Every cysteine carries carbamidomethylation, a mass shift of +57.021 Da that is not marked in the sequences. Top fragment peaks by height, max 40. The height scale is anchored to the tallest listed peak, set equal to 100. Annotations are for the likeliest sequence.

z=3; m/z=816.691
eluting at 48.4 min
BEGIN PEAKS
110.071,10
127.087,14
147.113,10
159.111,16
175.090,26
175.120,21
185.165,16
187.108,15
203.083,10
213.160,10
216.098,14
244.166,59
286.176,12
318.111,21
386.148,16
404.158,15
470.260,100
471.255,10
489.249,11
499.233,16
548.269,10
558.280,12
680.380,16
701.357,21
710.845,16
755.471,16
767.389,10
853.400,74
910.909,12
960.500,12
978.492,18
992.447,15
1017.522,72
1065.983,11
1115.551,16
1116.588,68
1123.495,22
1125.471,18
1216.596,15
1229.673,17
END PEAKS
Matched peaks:
y14^2+: 853.400
a2: 175.090
y18^2+: 1123.495
y1: 175.120
b3: 318.111
b9: 1125.471
y6: 680.380
y16^2+: 992.447
y15^2+: 910.909
y17^2+: 1065.983
b2: 203.083
H immonium: 110.071
Call: AMDFYDPERHDEFDFISGTR, fairly confident
PTMs: none
Calculated mass: 2447.0488 Da
Matched intensity: 29%
Bond coverage: 8 of 19
Source protein: 3'-phosphoadenosine 5'-phosphosulfate synthase 2 (PAPSS2, A0AAA9SQ55)
Observed mass: 2447.051 Da

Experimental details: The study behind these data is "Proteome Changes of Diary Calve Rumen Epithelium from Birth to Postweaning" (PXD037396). The sample material stems from Bos taurus. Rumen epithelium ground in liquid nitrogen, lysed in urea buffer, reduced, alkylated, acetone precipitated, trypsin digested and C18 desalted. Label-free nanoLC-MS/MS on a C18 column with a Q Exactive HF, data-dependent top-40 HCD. Recorded for this sample: strain: Holstein; material: rumen epithelium. The digest was prepared with trypsin. MS/MS on Q Exactive HF, fragmentation by HCD.